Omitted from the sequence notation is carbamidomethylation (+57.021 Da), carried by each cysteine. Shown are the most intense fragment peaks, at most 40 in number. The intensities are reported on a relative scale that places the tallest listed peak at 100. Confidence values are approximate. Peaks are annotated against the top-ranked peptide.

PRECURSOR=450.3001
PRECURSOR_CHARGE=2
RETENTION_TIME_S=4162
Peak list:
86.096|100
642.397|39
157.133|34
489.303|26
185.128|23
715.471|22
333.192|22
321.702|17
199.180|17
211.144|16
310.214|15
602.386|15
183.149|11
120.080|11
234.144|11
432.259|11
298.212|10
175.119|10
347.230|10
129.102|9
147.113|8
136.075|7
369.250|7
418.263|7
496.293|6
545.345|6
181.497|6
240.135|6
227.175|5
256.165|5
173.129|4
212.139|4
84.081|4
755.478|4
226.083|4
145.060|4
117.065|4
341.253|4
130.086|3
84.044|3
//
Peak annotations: 147.113 y1 +K; 234.144 y2 +S; 347.230 y3 +L; 418.263 y4 +A; 489.303 y5 +A; 602.386 y6 +I; 715.471 y7 +L; 185.128 b2 +AL; 298.212 b3 +L; 129.102 y1-H2O; 130.086 y1-NH3; 157.133 a2; 199.180 internal LL-CO; 227.175 internal LL; 256.165 internal IAA; 369.250 internal LIAA; 84.081 Imm-K-NH3; 86.096 Imm-L/I
Suggested sequence: ALLIAALSK (0.99)
Calculated monoisotopic mass: 898.5852 Da | Precursor error: +0.5 ppm | Matched intensity: 60% | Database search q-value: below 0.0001 | Source protein: Transmembrane protein (TGME49_265470, S8G7J3) | Position in protein: 125-133 | Species: Toxoplasma gondii

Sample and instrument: Source organism: Toxoplasma gondii ME49. Sample details: strain: ME49; extract: in-gel tryptic digest. Digestion enzyme: trypsin. Instrument used: Orbitrap Eclipse.